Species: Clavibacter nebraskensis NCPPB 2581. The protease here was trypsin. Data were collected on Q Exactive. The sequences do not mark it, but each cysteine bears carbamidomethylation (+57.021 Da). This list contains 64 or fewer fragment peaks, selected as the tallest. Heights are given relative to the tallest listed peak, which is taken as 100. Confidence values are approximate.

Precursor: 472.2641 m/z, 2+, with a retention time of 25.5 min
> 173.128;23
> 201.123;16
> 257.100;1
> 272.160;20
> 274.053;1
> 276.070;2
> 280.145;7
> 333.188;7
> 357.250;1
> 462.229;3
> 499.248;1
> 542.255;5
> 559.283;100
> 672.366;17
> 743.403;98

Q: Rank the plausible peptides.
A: TVALPETGR
Match confidence: near certain

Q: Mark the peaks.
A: 173.128 a(2) | 201.123 b(2) | 272.160 b(3) | 280.145 y(5)(2+) | 333.188 y(3) | 462.229 y(4) | 542.255 y(5)-NH3 | 559.283 y(5) | 672.366 y(6) | 743.403 y(7)

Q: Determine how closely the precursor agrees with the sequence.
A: Using the theoretical m/z of 472.2640, one obtains an error of +0.2 ppm.

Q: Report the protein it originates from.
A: Conserved secreted protein (CMN_00309, A0AAI8ZFZ3), residues 171 to 179.

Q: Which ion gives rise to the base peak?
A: The ion observed at m/z 559.283 is y(5). It represents the last 5 residues (PETGR), charge 1+.